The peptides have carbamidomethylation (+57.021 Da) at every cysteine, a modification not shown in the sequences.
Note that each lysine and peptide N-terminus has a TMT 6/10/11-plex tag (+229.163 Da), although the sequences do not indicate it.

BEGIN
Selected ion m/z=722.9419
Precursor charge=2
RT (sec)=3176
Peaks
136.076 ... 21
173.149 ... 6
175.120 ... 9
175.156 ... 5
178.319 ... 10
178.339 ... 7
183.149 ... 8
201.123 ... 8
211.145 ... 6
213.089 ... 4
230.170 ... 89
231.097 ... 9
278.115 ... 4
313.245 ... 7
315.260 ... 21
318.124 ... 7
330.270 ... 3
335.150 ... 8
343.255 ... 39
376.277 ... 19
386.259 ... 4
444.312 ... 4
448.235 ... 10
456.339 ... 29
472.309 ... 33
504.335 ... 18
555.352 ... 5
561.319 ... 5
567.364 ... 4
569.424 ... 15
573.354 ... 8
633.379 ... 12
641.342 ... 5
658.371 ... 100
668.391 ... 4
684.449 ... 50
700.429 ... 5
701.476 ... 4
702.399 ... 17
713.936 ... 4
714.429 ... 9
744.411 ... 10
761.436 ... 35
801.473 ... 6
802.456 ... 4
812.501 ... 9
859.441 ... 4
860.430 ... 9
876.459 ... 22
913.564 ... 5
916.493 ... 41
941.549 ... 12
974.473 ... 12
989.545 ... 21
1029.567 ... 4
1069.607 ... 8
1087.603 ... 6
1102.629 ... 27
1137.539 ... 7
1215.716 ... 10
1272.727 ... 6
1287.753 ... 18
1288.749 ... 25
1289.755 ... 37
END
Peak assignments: 230.170 [whole tag]; 315.260 [a1]; 343.255 [b1]; 376.277 [y1]; 456.339 [b2]; 504.335 [y2]; 569.424 [b3]; 633.379 [y3]; 684.449 [b4]; 713.936 [parent-H2O++]; 714.429 [parent-NH3++]; 744.411 [y4-NH3]; 761.436 [y4]; 812.501 [b5]; 859.441 [y5-NH3]; 876.459 [y5]; 941.549 [b6]; 989.545 [y6]; 1069.607 [b7]; 1102.629 [y7]
Interpretation: LLLDQEQK
Reliability: firm
Lower-ranked matches: none
Modifications: only the fixed ones | Elemental formula: C59[13C]8H115N13[15N]2O19 | Precursor mass error: -0.7 ppm | Intensity explained: 47% | Backbone bonds with an ion: 7 of 7 | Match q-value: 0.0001 | Protein's organism: Homo sapiens | Precursor neutral mass: 1443.869 Da | Order not fixed by the main ion series: none

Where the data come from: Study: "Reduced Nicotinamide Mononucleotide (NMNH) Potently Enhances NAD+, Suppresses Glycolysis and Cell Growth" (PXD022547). In terms of species, the sample is from Homo sapiens. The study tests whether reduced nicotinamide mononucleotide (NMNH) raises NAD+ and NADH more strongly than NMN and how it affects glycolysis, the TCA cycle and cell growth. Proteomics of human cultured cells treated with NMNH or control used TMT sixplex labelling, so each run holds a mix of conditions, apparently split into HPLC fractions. Sample details: material: cultured cells. enzyme=trypsin. Measured on Orbitrap Fusion Lumos (HCD).